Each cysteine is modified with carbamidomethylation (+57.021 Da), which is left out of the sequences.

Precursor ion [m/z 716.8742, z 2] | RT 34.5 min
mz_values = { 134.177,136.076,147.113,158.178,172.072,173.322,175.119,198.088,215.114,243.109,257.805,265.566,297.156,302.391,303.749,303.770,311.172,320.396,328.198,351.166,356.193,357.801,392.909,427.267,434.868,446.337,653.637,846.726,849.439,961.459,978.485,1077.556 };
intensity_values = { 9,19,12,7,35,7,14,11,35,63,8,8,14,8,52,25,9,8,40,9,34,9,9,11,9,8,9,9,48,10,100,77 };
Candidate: GGGALVENTTTGISR (highly likely)
Mods: none; Error: +1.4 ppm; Intensity explained: 63%; Cleavages seen: 6 of 14; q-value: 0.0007; Protein: N-acetyltaurine hydrolase (PTER, A0A3Q2GT70); Species: Equus caballus; Precursor neutral mass: 1431.734 Da; Residues whose order the peaks leave open: N8-S14
Assignments:
mz,ion
175.119,y_1
849.439,y_8
978.485,y_9
1077.556,y_10
172.072,b_3
243.109,b_4
356.193,b_5
961.459,y_9-NH3
215.114,a_4
328.198,a_5

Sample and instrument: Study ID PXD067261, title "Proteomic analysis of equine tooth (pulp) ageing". Sample origin: Equus caballus. Label-free proteomics of horse cheek tooth dental pulp to characterise protein changes with ageing and dental disease. Teeth came from mature adult, old healthy and diseased (apical infection) horses, with old healthy teeth as age-matched controls for disease. Recorded for this sample: material: dental pulp of cheek tooth; extract: guanidine hydrochloride extract. Protease: trypsin. The mass spectrometer used for acquisition was Q Exactive HF.